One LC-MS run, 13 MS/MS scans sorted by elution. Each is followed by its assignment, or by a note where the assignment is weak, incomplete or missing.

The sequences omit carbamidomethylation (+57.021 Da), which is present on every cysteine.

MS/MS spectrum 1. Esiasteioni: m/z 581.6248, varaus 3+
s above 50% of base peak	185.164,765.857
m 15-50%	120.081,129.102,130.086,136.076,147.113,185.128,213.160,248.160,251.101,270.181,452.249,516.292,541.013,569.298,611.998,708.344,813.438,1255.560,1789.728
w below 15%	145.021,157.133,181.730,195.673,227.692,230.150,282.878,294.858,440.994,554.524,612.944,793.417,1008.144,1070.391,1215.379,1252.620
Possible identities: {"VIDYN[+0.9840]GERTLEGFTK": "confident"}
Mods: deamidation on N5 | Elemental formula: C77H119N19O27 | Calculated mass: 1741.8523 Da | Mass error: +0.2 ppm | Intensity explained: 54% | From protein: Protein disulfide-isomerase (P4HB, A0A671TNP4) | Neutral mass: 1741.853 Da | Order not shown by the fragments: V1-I2, G6-E11, G12-F13
Fragment assignments: 120.081 (imm. F) | 129.102 (y1-H2O+) | 130.086 (y1-NH3+) | 136.076 (imm. Y) | 147.113 (y1+) | 185.164 (a2+) | 213.160 (b2+) | 230.150 (y2-H2O+) | 248.160 (y2+) | 452.249 (y4+) | 569.298 (y10++) | 708.344 (y12++) | 765.857 (y13++) | 1252.620 (y11+)

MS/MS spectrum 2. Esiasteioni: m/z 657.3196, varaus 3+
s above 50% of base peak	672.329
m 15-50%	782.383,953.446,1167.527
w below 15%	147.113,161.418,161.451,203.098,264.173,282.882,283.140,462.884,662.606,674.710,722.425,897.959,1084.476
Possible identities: {"YRFLSN[+0.9840]GNMTIPGQQDK": "probable"}
Mods: deamidation on N6 | Elemental formula: C85H132N24O28S | Calculated mass: 1968.9364 Da | Mass error: +0.3 ppm | Intensity explained: 65% | From protein: Myosin-9 (MYH9, A0A671YDP7) | Neutral mass: 1968.937 Da | Order not shown by the fragments: Y1-N6, G7-N8, T10-I11, P12-D16
Fragment assignments: 147.113 (y1+) | 283.140 (int PGQ) | 672.329 (y6+) | 782.383 (b6+) | 953.446 (b8+) | 1084.476 (b9+) | 1167.527 (b10-H2O+)

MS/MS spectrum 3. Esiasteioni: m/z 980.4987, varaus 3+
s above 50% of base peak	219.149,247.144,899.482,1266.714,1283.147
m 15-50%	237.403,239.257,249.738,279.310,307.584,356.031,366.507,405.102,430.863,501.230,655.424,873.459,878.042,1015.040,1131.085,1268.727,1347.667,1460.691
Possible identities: {"FVESNTSEWLDIHNPATNEVVGRVPK with an M+1 precursor": "possible"}
Neutral mass: 2938.474 Da (M+1 peak)
Fragment assignments: 219.149 (a2+) | 247.144 (b2+) | 655.424 (y6+) | 873.459 (y16++) | 1131.085 (y20++) | 1266.714 (y12+)

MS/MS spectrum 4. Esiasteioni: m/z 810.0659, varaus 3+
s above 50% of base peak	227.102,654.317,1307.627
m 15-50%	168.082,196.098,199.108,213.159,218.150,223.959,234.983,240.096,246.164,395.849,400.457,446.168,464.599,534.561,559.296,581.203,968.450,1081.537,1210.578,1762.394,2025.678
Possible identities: {"GSQ[+0.9840]QYRSLTVPELTQQMFDAK": "possible", "GSQQ[+0.9840]YRSLTVPELTQQMFDAK": "unlikely", "GSQQYRSLTVPELTQQMFDAK with an M+1 precursor": "unlikely"}
A deamidated peptide is hard to tell from a heavier isotope of the unmodified one.
From protein: Tubulin beta chain (A0A671YHJ9) | Neutral mass: 2427.176 Da
Fragment assignments (best match): 218.150 (y2+) | 654.317 (y11++) | 968.450 (y8+) | 1081.537 (y9+) | 1210.578 (y10+) | 1307.627 (y11+)

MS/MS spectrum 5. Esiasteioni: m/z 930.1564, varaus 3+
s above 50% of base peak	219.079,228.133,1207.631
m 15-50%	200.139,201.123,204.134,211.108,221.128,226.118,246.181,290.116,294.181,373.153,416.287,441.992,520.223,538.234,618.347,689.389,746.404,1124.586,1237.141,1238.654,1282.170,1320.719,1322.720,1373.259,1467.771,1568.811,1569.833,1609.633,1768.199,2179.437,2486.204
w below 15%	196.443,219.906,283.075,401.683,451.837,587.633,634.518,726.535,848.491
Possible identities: {"NLSPGAVETEVRGISGVDLFGASDAVVK with an M+1 precursor": "probable"}
Mods: none | Elemental formula: C121H199N33O42 | Calculated mass: 2786.4450 Da | Intensity explained: 32% | From protein: Coatomer subunit alpha (COPA, A0A671W9R9) | Neutral mass: 2787.447 Da (M+1 peak) | Order not shown by the fragments: N1-L2, P4-A6, V7-F20, S23-D24, A25-V26, V27-K28
Fragment assignments: 200.139 (a2+) | 211.108 (b2-NH3+) | 226.118 (int PGA) | 228.133 (b2+) | 246.181 (y2+) | 416.287 (y4+) | 618.347 (y6+) | 689.389 (y7+) | 746.404 (y8+) | 1124.586 (y22++) | 1237.141 (y25++)

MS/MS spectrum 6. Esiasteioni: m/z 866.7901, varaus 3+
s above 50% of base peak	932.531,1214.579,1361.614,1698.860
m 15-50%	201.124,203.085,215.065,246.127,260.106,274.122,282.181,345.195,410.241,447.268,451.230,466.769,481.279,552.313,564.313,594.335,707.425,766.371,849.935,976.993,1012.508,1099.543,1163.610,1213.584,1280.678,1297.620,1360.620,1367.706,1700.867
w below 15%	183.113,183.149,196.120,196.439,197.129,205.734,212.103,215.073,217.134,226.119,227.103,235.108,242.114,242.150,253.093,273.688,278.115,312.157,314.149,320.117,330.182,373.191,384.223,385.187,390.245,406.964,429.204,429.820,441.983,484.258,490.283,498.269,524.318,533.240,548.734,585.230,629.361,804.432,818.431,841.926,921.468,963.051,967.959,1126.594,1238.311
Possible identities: {"ISFPAIQAAPSFSNSFPQIFGSRK with an M+1 precursor": "probable"}
Mods: none | Elemental formula: C121H181N31O33 | Calculated mass: 2596.3438 Da | Intensity explained: 31% | From protein: Tryptophan--tRNA ligase, cytoplasmic (WARS1, A0A671TUY3) | Neutral mass: 2597.348 Da (M+1 peak) | Order not shown by the fragments: I1-S2, F3-I6, Q7-A9, P10-F12, N14-F16, P17-Q18, S22-K24
Fragment assignments: 183.113 (b2-H2O+) | 201.124 (b2+) | 282.181 (int PAI) | 330.182 (b3-H2O+) | 384.223 (int AIQA) | 390.245 (y3+) | 410.241 (int PAIQ) | 447.268 (y4+) | 466.769 (y8++) | 481.279 (int PAIQA) | 498.269 (b5-H2O+) | 552.313 (int PAIQAA) | 594.335 (y5+) | 629.361 (b6+) | 707.425 (y6+) | 849.935 (y15++) | 932.531 (y8+) | 1280.678 (y11+) | 1367.706 (y12+) | 1698.860 (y15+)

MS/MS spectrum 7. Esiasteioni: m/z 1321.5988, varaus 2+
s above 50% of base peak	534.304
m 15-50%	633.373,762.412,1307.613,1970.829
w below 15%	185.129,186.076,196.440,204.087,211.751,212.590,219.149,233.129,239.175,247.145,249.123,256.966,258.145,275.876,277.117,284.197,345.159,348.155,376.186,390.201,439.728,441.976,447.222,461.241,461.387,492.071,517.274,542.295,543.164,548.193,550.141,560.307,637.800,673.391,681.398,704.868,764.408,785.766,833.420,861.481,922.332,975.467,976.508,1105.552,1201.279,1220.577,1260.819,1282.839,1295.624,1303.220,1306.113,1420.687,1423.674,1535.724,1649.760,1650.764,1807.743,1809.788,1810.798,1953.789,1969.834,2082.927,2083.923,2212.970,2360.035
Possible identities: {"ALVFELCCNDLSDEDVEVPYVR": "probable"}
Mods: only the fixed ones | Elemental formula: C114H176N28O40S2 | Calculated mass: 2641.2040 Da | Mass error: -7.9 ppm | Intensity explained: 71% | From protein: E1 ubiquitin-activating enzyme (uba1, A0A671UQN0) | Neutral mass: 2641.183 Da | Order not shown by the fragments: A1-L2, F4-E5, P19-R22
Fragment assignments: 185.129 (b2+) | 219.149 (int VF-CO) | 247.145 (int VF) | 249.123 (int FE-CO) | 277.117 (int FE) | 284.197 (b3+) | 376.186 (int VFE) | 390.201 (int FEL) | 517.274 (y4-NH3+) | 534.304 (y4+) | 542.295 (b5-H2O+) | 548.193 (int LCCN) | 550.141 (int CCND) | 560.307 (b5+) | 633.373 (y5+) | 673.391 (b6+) | 762.412 (y6+) | 833.420 (b7+) | 861.481 (y7+) | 976.508 (y8+) | 1105.552 (y9+) | 1220.577 (y10+) | 1307.613 (y11+) | 1420.687 (y12+) | 1535.724 (y13+) | 1649.760 (y14+) | 1650.764 (y14+ iso1) | 1809.788 (y15+) | 1810.798 (y15+ iso1) | 1969.834 (y16+) | 2082.927 (y17+) | 2083.923 (y17+ iso1)

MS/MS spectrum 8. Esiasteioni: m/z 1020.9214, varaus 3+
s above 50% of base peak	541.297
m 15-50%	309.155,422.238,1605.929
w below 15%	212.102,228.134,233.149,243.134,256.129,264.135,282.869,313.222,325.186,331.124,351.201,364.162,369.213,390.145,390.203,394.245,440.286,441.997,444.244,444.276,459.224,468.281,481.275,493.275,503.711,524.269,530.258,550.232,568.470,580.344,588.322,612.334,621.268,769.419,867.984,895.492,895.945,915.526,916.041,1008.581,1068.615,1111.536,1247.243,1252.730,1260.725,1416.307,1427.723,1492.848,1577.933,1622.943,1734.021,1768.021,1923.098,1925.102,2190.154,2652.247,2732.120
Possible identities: {"IGGIGTVPVGRVETGVLKPGTLVTFAPPNLT": "probable"}
Mods: none | Elemental formula: C140H234N36O40 | Calculated mass: 3059.7383 Da | Mass error: +1.3 ppm | Intensity explained: 58% | From protein: Elongation factor 1-alpha (LOC115578801, A0A671YY60) | Neutral mass: 3059.742 Da | Order not shown by the fragments: I1-G3, I4-V16, G20-F25, P28-N29, L30-T31
Fragment assignments: 212.102 (int PN) | 228.134 (b3+) | 233.149 (y2+) | 256.129 (int PGT) | 309.155 (int PPN) | 325.186 (int PNL) | 369.213 (int PGTL) | 422.238 (int PPNL) | 444.244 (y4+) | 468.281 (int PGTLV) | 481.275 (b6-H2O+) | 524.269 (y5-NH3+) | 541.297 (y5+) | 580.344 (b7-H2O+) | 612.334 (y6+) | 916.041 (b19++) | 1260.725 (b26++) | 1492.848 (b16+) | 1577.933 (a17+) | 1605.929 (b17+) | 1734.021 (b18+)

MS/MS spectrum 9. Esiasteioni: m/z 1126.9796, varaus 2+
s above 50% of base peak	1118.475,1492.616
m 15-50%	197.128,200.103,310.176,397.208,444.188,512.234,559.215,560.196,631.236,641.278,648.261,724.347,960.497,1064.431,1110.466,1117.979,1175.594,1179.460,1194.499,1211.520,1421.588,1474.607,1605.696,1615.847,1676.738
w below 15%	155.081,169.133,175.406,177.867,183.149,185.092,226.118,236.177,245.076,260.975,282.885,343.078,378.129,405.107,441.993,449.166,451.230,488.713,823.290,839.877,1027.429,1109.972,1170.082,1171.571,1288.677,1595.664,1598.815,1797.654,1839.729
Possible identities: {"QAFDDAIAELDQLCEDSYK and a sodium ion in place of a proton (+21.982 Da), position not fixed by the fragments": "probable"}
From protein: 14-3-3 domain-containing protein (ywhaq, A0A671YPV9) | Neutral mass: 2251.945 Da
Fragment assignments: 200.103 (b2+) | 310.176 (y2+) | 378.129 (int FDD) | 397.208 (y3+) | 444.188 (b4-H2O+) | 449.166 (int AFDD) | 512.234 (y4+) | 559.215 (b5-H2O+) | 560.196 (b5-NH3+) | 631.236 (b6-NH3+) | 648.261 (b6+) | 823.290 (y6+) | 1027.429 (y17++) | 1064.431 (y8+) | 1117.979 (precursor-H2O++) | 1118.475 (precursor-NH3++) | 1179.460 (y9+) | 1421.588 (y11+) | 1474.607 (y12-H2O+) | 1492.616 (y12+) | 1605.696 (y13+) | 1676.738 (y14+) | 1839.729 (b16-NH3+)

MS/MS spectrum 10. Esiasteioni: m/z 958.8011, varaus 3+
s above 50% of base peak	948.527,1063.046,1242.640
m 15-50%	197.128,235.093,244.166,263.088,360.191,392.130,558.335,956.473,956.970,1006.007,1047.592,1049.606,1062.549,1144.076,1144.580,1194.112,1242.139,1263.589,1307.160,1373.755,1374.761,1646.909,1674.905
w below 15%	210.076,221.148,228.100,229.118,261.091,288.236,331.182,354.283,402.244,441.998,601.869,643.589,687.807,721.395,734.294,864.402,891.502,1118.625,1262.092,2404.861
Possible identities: {"MMEPVYLVEVQCPASAVGGIYGVLNR with a sodium ion in place of a proton (+21.982 Da); the site is not settled": "probable"}
Neutral mass: 2873.381 Da
Fragment assignments: 197.128 (int PV) | 235.093 (a2+) | 261.091 (int ME) | 263.088 (b2+) | 360.191 (int PVY) | 392.130 (b3+) | 402.244 (y3+) | 558.335 (y5+) | 721.395 (y6+) | 864.402 (b7+) | 891.502 (y8+) | 948.527 (y9+) | 956.473 (y18++) | 956.970 (y18++ iso1) | 1006.007 (y19++) | 1047.592 (y10+) | 1062.549 (y20++) | 1118.625 (y11+) | 1144.076 (y21++) | 1144.580 (y21++ iso1) | 1242.139 (y23++) | 1242.640 (y23++ iso1) | 1373.755 (y14+) | 1374.761 (y14+ iso1)

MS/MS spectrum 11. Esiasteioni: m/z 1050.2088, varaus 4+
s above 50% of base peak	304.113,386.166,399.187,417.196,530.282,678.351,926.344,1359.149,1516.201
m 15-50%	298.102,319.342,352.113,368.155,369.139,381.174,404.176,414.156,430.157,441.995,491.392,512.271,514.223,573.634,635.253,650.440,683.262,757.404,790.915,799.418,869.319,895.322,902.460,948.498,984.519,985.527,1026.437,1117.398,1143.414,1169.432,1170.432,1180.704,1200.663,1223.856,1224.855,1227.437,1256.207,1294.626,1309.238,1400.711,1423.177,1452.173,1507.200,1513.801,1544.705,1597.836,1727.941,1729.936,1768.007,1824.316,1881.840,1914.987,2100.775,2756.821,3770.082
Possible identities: {"DSTLIMQLLRDNLTLWTSDHACEEGEGGEGGEEQQEQ, carrying a sodium ion in place of a proton (+21.982 Da) at an undetermined site": "possible"}
Neutral mass: 4196.806 Da
Fragment assignments: 304.113 (b3+) | 386.166 (y3-H2O+) | 399.187 (b4-H2O+) | 404.176 (y3+) | 417.196 (b4+) | 512.271 (b5-H2O+) | 514.223 (y4-H2O+) | 530.282 (b5+) | 683.262 (y5+) | 757.404 (b13++) | 799.418 (b14-NH3++) | 869.319 (y7+) | 902.460 (b8+) | 926.344 (y8+) | 948.498 (b16-H2O++) | 1169.432 (y11+) | 1170.432 (y11+ iso1) | 1227.437 (y22-NH3++) | 1400.711 (b12+) | 1513.801 (b13+) | 1597.836 (b14-NH3+) | 1727.941 (b15+)

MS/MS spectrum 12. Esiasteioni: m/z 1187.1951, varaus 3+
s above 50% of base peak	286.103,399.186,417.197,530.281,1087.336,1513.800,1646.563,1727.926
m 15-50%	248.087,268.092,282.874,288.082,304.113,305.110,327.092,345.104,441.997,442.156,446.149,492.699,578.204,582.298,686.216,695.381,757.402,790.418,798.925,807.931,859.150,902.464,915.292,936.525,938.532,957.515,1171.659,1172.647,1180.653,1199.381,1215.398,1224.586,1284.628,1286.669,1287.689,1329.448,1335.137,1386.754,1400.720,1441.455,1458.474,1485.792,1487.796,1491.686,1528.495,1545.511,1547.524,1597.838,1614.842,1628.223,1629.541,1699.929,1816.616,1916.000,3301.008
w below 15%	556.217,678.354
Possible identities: {"DSTLIMQLLRDNLTLWTSENQGDEGETGDGDN plus a sodium ion in place of a proton (+21.982 Da), site not determined": "probable"}
From protein: Tyrosine 3-monooxygenase/tryptophan 5-monooxygenase activation protein beta (YWHAB, A0A671UQC4) | Neutral mass: 3558.563 Da
Fragment assignments: 248.087 (y2+) | 286.103 (b3-H2O+) | 288.082 (y3-NH3+) | 304.113 (b3+) | 305.110 (y3+) | 345.104 (int GDGD) | 399.186 (b4-H2O+) | 417.197 (b4+) | 530.281 (b5+) | 578.204 (y6+) | 757.402 (b13++) | 798.925 (b14-H2O++) | 807.931 (b14++) | 902.464 (b8+) | 915.292 (y9+) | 957.515 (b16++) | 1087.336 (y11+) | 1171.659 (b10+) | 1215.398 (y12+) | 1286.669 (b11+) | 1329.448 (y13+) | 1400.720 (b12+) | 1441.455 (y14-NH3+) | 1458.474 (y14+) | 1491.686 (b26++) | 1513.800 (b13+) | 1528.495 (y15-NH3+) | 1545.511 (y15+) | 1597.838 (b14-NH3+) | 1614.842 (b14+) | 1628.223 (b29++) | 1629.541 (y16-NH3+) | 1646.563 (y16+) | 1699.929 (a15+) | 1727.926 (b15+)

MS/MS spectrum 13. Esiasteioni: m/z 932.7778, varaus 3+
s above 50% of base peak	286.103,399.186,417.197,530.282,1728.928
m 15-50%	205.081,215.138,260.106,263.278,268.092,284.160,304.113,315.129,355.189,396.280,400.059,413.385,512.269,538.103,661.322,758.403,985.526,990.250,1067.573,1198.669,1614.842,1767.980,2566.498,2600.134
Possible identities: {"DSTLIMQLLRDNLTLWTSDSCQAD": "probable"}
Mods: only the fixed ones | Elemental formula: C117H190N32O43S2 | Calculated mass: 2795.3106 Da | Mass error: +0.3 ppm | Intensity explained: 49% | From protein: 14-3-3 domain-containing protein (ywhaz, A0A671TNW1) | Neutral mass: 2795.312 Da | Order not shown by the fragments: D1-T3, Q7-T14, L15-Q22, A23-D24
Fragment assignments: 205.081 (y2+) | 215.138 (int TL) | 260.106 (int MQ) | 286.103 (b3-H2O+) | 304.113 (b3+) | 315.129 (y3-H2O+) | 399.186 (b4-H2O+) | 417.197 (b4+) | 512.269 (b5-H2O+) | 530.282 (b5+) | 661.322 (b6+) | 1614.842 (b14+)

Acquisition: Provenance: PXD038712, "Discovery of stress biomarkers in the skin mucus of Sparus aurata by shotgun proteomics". Origin (species): Sparus aurata. Recorded for this sample: material: skin mucus; treatment: hypoxia. The proteins were cleaved with trypsin. Instrument used: Q Exactive.